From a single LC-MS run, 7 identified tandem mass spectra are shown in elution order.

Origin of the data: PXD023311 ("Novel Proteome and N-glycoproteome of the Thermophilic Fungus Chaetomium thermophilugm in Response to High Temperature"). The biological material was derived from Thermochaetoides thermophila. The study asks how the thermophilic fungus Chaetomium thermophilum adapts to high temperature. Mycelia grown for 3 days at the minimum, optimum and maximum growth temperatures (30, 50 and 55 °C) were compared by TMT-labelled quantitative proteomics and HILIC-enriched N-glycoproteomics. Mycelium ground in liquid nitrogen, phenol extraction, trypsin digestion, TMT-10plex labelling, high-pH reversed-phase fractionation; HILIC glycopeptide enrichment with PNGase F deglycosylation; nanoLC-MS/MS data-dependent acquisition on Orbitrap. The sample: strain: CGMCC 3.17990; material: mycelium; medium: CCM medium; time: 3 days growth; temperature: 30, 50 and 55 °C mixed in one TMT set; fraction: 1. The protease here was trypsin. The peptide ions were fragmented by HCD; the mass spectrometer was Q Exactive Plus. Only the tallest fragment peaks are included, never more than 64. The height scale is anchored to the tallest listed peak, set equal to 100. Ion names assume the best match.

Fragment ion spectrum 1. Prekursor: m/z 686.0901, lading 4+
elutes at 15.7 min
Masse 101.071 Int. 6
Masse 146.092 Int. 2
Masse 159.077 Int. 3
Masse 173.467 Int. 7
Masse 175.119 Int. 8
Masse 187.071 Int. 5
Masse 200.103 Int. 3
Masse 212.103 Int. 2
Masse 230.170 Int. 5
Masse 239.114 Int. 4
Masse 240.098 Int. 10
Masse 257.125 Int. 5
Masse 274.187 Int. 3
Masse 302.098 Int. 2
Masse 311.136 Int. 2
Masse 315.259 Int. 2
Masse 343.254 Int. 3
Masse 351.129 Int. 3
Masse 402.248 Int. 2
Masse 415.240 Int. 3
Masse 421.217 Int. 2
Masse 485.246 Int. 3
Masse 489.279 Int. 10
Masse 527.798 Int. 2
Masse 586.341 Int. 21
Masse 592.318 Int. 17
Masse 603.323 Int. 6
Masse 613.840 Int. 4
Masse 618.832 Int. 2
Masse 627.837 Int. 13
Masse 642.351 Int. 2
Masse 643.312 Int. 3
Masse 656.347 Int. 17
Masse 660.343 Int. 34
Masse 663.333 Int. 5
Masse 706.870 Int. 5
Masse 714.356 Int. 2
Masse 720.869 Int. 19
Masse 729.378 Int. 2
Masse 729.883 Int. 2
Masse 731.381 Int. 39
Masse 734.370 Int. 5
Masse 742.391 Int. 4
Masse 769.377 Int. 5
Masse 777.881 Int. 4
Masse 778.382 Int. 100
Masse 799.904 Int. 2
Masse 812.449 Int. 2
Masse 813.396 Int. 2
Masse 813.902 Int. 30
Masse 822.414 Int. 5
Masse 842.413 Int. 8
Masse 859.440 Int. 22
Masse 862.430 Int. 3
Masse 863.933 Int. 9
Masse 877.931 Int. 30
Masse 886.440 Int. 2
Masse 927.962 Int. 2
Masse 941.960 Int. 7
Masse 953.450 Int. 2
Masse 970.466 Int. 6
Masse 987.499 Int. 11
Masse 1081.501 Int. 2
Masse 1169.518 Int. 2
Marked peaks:
  175.12 y1 +R
  274.19 y2 +V
  402.25 y3 +Q
  489.28 y4 +S
  603.32 y5 +N
  660.34 y6 +G
  731.38 y7 +A
  859.44 y8 +Q
  987.50 y9 +Q
  343.25 b1 +(tmt)-I
  586.34 b4 +GAD
  415.24 b6^2 +SR
  527.80 b9^2 +PAG
  592.32 b10^2 +E
  627.84 b11^2 +A
  656.35 b12^2 +G
  720.87 b13^2 +E
  778.38 b14^2 +D
  813.90 b15^2 +A
  877.93 b16^2 +Q
  941.96 b17^2 +Q
  643.31 y6-NH3
  714.36 y7-NH3
  842.41 y8-NH3
  421.22 y8-H2O^2
  970.47 y9-NH3
  485.25 y9-H2O^2
  812.45 b6-NH3
  618.83 b11-H2O^2
  769.38 b14-H2O^2
  315.26 a1
  159.08 int AD-CO
  187.07 int AD
  200.10 int AQ
  257.13 int QQ
  302.10 int GED
  101.07 Imm-Q
  230.17 cleaved tag
Suggested sequence: (tmt)-IGADSRPAGEAGEDAQQQAGNSQVR (high, 99%)
Elemental formula: C107[13C]4H182N37[15N]O43
Error: -0.5 ppm
Protein: Autophagy-related protein 13 (CTHT_0042310, G0SAH5)
Residues whose order the peaks leave open: G2-D4, S5-R6, P7-G9

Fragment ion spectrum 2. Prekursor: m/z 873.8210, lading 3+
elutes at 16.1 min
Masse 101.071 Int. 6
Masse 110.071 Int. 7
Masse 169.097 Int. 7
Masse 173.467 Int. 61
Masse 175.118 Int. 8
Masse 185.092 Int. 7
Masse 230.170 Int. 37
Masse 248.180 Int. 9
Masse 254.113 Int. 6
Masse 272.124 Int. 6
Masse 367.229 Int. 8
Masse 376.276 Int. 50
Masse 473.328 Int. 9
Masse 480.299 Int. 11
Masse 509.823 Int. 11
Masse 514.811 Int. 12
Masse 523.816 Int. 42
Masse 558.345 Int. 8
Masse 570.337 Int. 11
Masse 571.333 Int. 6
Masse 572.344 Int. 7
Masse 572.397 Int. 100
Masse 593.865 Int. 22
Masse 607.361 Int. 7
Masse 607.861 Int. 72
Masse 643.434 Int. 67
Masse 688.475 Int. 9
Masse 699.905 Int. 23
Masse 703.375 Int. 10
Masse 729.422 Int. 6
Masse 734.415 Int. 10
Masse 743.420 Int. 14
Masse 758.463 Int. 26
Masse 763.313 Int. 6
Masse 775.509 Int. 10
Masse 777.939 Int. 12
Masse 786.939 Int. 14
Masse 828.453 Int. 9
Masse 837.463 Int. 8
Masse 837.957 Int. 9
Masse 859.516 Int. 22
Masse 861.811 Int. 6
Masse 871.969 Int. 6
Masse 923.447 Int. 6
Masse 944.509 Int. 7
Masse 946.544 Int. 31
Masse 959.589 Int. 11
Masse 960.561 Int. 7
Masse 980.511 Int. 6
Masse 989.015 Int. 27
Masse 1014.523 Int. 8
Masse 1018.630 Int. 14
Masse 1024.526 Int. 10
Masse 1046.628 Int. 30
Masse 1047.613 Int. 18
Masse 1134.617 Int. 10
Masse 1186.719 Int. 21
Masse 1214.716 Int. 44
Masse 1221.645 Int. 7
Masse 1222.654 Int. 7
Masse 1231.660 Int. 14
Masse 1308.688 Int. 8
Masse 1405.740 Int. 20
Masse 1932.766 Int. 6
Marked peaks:
  376.28 y1 +K(tmt)
  572.40 y3 +PV
  643.43 y4 +A
  758.46 y5 +D
  859.52 y6 +T
  946.54 y7 +S
  1134.62 y9 +ST
  1221.65 y10 +S
  1308.69 y11 +S
  1405.74 y12 +P
  703.38 y12^2
  688.48 b2 +(tmt)-TK(tmt)
  775.51 b3 +S
  959.59 b5 +PS
  480.30 b5^2
  1046.63 b6 +S
  523.82 b6^2
  572.34 b7^2 +P
  1214.72 b8 +A
  607.86 b8^2
  699.91 b10^2 +PS
  743.42 b11^2 +S
  786.94 b12^2 +S
  837.46 b13^2 +T
  989.02 b16^2 +STD
  1024.53 b17^2 +A
  514.81 b6-H2O^2
  734.42 b11-H2O^2
  777.94 b12-H2O^2
  828.45 b13-H2O^2
  871.97 b14-H2O^2
  980.51 b16-NH3^2
  1018.63 a6
  1186.72 a8
  169.10 int PA
  185.09 int SP
  254.11 int SPS-H2O
  272.12 int SPS
  230.17 cleaved tag
  1222.65 y10+i
Suggested sequence: (tmt)-TK(tmt)SPSSPAPSSSTSTDAPVK(tmt) (high, 99%)
Elemental formula: C104[13C]12H194N25[15N]3O39
Error: +1.5 ppm
Protein: Uncharacterized protein (CTHT_0013260, G0S1E0)
Residues whose order the peaks leave open: T1-K2, P4-S5, P18-V19

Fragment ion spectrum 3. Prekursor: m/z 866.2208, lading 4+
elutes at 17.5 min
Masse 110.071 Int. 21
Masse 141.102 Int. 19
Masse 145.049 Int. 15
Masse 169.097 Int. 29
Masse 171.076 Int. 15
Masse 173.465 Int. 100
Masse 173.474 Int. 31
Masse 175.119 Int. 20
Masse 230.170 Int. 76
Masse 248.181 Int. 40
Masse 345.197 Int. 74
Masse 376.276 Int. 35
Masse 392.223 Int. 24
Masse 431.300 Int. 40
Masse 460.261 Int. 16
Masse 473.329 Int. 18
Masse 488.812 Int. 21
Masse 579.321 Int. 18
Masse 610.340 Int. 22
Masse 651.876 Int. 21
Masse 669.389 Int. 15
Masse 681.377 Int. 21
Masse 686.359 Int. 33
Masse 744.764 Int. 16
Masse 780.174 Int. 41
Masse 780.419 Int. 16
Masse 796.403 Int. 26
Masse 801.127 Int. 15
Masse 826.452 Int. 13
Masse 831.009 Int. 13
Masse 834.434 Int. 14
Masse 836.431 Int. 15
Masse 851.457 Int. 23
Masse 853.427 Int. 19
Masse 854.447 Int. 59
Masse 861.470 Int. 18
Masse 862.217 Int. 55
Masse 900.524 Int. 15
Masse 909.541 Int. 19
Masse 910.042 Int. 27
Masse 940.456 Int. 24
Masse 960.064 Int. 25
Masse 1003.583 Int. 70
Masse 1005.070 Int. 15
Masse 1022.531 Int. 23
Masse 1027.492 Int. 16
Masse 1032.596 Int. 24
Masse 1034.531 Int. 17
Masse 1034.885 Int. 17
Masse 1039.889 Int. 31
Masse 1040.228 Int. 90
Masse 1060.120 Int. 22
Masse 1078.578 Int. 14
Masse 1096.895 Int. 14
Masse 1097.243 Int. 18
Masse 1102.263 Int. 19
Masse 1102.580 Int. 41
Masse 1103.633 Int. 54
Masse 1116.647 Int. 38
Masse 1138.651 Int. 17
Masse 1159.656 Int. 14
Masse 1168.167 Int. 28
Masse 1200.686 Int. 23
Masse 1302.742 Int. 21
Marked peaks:
  376.28 y1 +K(tmt)
  431.30 y3^2 +QK(tmt)
  488.81 y4^2 +D
  1302.74 y7 +PND
  651.88 y7^2
  909.54 y10^2 +SAK(tmt)
  960.06 y11^2 +T
  1003.58 y12^2 +S
  669.39 y12^3
  1060.12 y13^2 +L
  1103.63 y14^2 +S
  1039.89 y24^3
  780.17 y24^4
  345.20 b1 +(tmt)-D
  610.34 b4 +PPA
  681.38 b5 +A
  796.40 b6 +D
  853.43 b7 +G
  940.46 b8 +S
  1027.49 b9 +S
  900.52 y10-H2O^2
  230.17 cleaved tag
  780.42 y24^4+i
  910.04 y10^2+i
  1040.23 y24^3+i
Suggested sequence: (tmt)-DPPAADGSSTQSLSTSAK(tmt)PNDDQK(tmt)K(tmt) (high, 99%)
Elemental formula: C135[13C]16H249N35[15N]4O52
Error: +2.4 ppm
Protein: DNA mismatch repair protein (CTHT_0057300, G0SCI0)
Residues whose order the peaks leave open: P2-A4, T10-Q11, S16-K18, P19-D21, Q23-K24

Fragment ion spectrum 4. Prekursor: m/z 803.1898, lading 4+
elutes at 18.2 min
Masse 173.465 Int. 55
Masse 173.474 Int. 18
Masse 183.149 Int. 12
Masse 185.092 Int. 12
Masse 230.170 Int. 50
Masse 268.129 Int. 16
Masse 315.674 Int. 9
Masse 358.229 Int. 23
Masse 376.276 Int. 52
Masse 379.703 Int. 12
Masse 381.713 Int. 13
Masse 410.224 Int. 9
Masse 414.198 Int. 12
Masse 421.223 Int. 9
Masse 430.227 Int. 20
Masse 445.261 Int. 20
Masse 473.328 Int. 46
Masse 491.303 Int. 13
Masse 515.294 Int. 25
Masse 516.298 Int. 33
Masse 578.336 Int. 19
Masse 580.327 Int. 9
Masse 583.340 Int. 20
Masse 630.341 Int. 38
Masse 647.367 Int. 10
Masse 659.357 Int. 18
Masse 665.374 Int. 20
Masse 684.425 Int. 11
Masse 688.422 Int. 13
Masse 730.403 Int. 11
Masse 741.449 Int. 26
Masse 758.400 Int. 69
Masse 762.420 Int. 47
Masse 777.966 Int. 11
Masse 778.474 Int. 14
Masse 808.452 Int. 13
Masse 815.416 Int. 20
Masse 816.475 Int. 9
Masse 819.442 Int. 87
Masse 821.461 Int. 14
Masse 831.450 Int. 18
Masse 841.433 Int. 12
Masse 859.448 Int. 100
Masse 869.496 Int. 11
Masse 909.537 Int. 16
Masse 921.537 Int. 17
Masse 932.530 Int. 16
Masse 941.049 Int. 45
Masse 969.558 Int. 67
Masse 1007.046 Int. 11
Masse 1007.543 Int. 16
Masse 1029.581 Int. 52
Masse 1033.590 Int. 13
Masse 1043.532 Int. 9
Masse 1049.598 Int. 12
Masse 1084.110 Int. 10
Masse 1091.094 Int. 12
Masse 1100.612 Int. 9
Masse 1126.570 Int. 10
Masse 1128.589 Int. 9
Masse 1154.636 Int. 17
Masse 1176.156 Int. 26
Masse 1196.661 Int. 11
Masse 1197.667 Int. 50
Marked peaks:
  376.28 y1 +K(tmt)
  491.30 y2 +D
  578.34 y3 +S
  665.37 y4 +S
  762.42 y5 +P
  381.71 y5^2
  819.44 y6 +G
  410.22 y6^2
  932.53 y7 +I
  1029.58 y8 +P
  515.29 y8^2
  1100.61 y9 +A
  1197.67 y10 +P
  777.97 y11^2 +K(tmt)
  941.05 y14^2 +PTQ
  969.56 y15^2 +G
  1033.59 y16^2 +Q
  1084.11 y17^2 +T
  1176.16 y19^2 +PS
  358.23 b1 +(tmt)-Q
  445.26 b2 +S
  516.30 b3 +A
  630.34 b4 +N
  758.40 b5 +Q
  859.45 b6 +T
  1043.53 b8 +PS
  1007.05 b15^2
  1091.09 b17^2 +PA
  841.43 b6-H2O
  1126.57 b9-H2O
  730.40 a5
  831.45 a6
  185.09 int PS
  414.20 int QTPS
  684.43 int PTQK(tmt)
  230.17 cleaved tag
  778.47 y11^2+i
  1007.54 b15^2+i
Suggested sequence: (tmt)-QSANQTPSTQGPTQK(tmt)PAPIGPSSDK(tmt) (high, 99%)
Elemental formula: C129[13C]12H232N35[15N]3O46
Error: +0.1 ppm
Protein: Uncharacterized protein (CTHT_0001800, G0RZ59)
Residues whose order the peaks leave open: P7-S8, P12-Q14

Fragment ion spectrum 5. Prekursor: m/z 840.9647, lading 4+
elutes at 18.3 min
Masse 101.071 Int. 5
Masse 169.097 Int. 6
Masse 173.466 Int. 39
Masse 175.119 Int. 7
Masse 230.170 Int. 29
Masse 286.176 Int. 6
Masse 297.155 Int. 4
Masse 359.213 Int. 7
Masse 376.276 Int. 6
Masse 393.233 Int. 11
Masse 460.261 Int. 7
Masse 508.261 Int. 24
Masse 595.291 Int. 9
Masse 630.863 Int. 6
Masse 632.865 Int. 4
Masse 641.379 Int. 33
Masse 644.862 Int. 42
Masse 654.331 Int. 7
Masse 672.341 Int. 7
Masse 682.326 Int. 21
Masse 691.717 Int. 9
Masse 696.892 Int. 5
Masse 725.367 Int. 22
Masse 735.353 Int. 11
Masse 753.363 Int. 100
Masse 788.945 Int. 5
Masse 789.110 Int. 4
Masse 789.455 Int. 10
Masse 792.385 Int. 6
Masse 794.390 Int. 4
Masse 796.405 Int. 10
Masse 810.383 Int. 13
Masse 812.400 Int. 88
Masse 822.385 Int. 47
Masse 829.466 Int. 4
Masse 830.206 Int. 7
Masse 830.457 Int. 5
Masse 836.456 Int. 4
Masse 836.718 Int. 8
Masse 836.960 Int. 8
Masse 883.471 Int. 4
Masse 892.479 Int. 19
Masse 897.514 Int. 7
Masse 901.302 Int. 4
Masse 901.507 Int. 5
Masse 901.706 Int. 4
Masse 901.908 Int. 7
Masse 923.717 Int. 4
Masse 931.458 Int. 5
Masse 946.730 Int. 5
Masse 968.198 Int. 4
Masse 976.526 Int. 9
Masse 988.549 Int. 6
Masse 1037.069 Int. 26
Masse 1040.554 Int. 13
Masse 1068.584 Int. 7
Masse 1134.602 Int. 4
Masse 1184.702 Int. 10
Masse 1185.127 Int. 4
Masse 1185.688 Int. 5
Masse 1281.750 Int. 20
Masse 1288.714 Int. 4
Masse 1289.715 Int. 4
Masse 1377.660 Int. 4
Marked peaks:
  175.12 y1 +R
  1184.70 y8
  1281.75 y9 +P
  641.38 y9^2
  789.46 y12^2 +PAQ
  988.55 y16^2
  1037.07 y17^2 +P
  691.72 y17^3
  359.21 b1 +(tmt)-E
  460.26 b2 +T
  672.34 b4 +PD
  931.46 b7 +TSA
  1288.71 b8 +K(tmt)
  644.86 b8^2
  892.48 b13^2
  976.53 b15^2 +PA
  1040.55 b16^2 +Q
  632.87 y9-NH3^2
  696.89 y10-NH3^2
  654.33 b4-H2O
  883.47 b13-H2O^2
  836.46 prec-H2O^4
  297.16 int PAQ
  829.47 int PDTSAK(tmt)
  101.07 Imm-Q
  230.17 cleaved tag
  1289.72 b8+i
Suggested sequence: (tmt)-ETPDTSAK(tmt)PPAETPAQPPVEVNNK(tmt)R (fairly high, 90%)
Elemental formula: C138[13C]12H245N36[15N]3O47
Error: +0.1 ppm
Protein: AAA+ ATPase domain-containing protein (CTHT_0001250, G0RZ07)
Residues whose order the peaks leave open: P3-D4, T5-A7, P10-T13, P14-A15, P18-K24

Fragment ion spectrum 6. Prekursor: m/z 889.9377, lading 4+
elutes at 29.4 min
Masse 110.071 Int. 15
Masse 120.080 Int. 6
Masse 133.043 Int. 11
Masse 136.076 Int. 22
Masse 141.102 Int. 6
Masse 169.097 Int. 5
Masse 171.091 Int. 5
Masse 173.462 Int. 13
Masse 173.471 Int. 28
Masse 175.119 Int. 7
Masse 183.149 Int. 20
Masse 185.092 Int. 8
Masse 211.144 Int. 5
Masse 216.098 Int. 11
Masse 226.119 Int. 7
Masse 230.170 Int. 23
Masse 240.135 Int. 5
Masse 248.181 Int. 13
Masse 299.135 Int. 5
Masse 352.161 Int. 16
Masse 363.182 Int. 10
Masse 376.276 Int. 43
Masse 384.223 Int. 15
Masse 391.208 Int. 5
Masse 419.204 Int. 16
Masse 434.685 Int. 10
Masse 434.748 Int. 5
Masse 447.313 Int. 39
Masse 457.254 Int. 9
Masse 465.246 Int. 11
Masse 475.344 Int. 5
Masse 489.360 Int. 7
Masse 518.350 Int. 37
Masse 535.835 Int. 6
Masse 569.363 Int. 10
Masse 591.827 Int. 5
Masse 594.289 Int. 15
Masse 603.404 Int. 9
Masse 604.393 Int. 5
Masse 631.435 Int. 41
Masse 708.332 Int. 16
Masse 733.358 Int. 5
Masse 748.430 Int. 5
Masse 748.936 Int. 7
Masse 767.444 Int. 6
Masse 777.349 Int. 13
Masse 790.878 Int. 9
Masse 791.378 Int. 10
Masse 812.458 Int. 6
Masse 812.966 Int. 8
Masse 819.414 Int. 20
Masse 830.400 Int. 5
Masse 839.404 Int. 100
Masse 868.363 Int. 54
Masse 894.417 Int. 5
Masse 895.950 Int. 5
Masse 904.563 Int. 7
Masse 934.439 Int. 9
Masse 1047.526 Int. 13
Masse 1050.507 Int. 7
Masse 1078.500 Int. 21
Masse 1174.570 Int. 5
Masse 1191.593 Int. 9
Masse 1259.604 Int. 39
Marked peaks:
  175.12 y1 +R
  457.25 y4 +PGQ
  819.41 y7 +FSQ
  934.44 y8 +D
  1047.53 y9 +I
  1259.60 y11 +PD
  790.88 y14^2 +PSH
  839.40 y15^2 +P
  895.95 y16^2 +L
  352.16 b3 +(ac)-ATH
  465.25 b4 +L
  594.29 b5 +E
  708.33 b6 +N
  868.36 b7 +C(cam)
  434.69 b7^2
  1078.50 b9 +PI
  1191.59 b10 +I
  830.40 y15-H2O^2
  1050.51 a9
  183.15 int PI-CO
  185.09 int PS
  211.14 int PI
  216.10 int TN
  226.12 int QP
  419.20 int PPSH
  110.07 Imm-H
  120.08 Imm-F
  133.04 Imm-C(cam)
  791.38 y14^2+i
Suggested sequence: (ac)-ATHLENC(cam)PIIGTTNTTLPPSHPDIDFSQPGQR (high, 99%)
Elemental formula: C153H238N44O52S
Error: +4.6 ppm
Protein: Uncharacterized protein (CTHT_0019290, G0S315)
Residues whose order the peaks leave open: A1-H3, P8-I9, G11-T16, P19-H21, P22-D23, F26-Q28, P29-Q31

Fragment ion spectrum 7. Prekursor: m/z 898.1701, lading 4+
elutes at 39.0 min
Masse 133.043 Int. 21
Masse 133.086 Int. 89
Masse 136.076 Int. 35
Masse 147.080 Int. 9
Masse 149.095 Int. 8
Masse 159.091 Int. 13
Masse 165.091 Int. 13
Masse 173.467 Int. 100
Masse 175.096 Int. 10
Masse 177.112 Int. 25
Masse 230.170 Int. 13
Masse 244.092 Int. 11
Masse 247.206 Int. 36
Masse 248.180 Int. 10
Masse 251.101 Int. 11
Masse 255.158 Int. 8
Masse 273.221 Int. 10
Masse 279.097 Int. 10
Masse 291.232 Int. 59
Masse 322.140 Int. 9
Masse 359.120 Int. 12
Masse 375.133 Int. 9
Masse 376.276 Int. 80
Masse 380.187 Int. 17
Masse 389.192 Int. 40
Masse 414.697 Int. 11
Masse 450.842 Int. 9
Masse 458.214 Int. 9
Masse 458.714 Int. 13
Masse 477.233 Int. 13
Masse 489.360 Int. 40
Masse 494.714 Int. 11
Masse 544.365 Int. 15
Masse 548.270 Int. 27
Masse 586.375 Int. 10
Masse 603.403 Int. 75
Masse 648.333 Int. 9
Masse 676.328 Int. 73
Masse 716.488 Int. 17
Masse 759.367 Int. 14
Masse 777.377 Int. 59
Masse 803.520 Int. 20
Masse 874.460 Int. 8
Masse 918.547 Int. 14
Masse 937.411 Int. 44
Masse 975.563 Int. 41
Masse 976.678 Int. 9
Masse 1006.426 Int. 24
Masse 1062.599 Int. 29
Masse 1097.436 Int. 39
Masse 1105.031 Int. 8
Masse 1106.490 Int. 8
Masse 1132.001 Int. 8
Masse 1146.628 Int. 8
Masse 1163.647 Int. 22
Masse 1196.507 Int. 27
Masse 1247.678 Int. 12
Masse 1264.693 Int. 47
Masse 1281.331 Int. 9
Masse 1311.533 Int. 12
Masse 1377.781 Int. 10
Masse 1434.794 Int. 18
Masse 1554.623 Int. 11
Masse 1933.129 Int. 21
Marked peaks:
  376.28 y1 +K(tmt)
  489.36 y2 +L
  603.40 y3 +N
  716.49 y4 +L
  803.52 y5 +S
  918.55 y6 +D
  975.56 y7 +G
  1062.60 y8 +S
  1163.65 y9 +T
  1264.69 y10 +T
  1377.78 y11 +I
  1434.79 y12 +G
  477.23 b2 +(tmt)-SC(cam)
  548.27 b3 +A
  676.33 b4 +Q
  777.38 b5 +T
  937.41 b6 +C(cam)
  1097.44 b7 +C(cam)
  1196.51 b8 +V
  1311.53 b9 +D
  1554.62 b12 +GAD
  586.38 y3-NH3
  1146.63 y9-NH3
  1247.68 y10-NH3
  759.37 b5-H2O
  648.33 a4
  244.09 int DGA
  251.10 int YS
  279.10 int DY
  322.14 int TYG
  359.12 int DGAD
  375.13 int C(cam)VD
  133.04 Imm-C(cam)
  136.08 Imm-Y
  230.17 cleaved tag
Suggested sequence: (tmt)-SC(cam)AQTC(cam)C(cam)VDGADYSSTYGITTSGDSLNLK(tmt) (high, 99%)
Elemental formula: C142[13C]8H239N37[15N]2O56S3
Error: +2.5 ppm
Protein: Glucanase (CTHT_0031000, G0S477)
Residues whose order the peaks leave open: S1-C2, G10-D12, Y13-Y17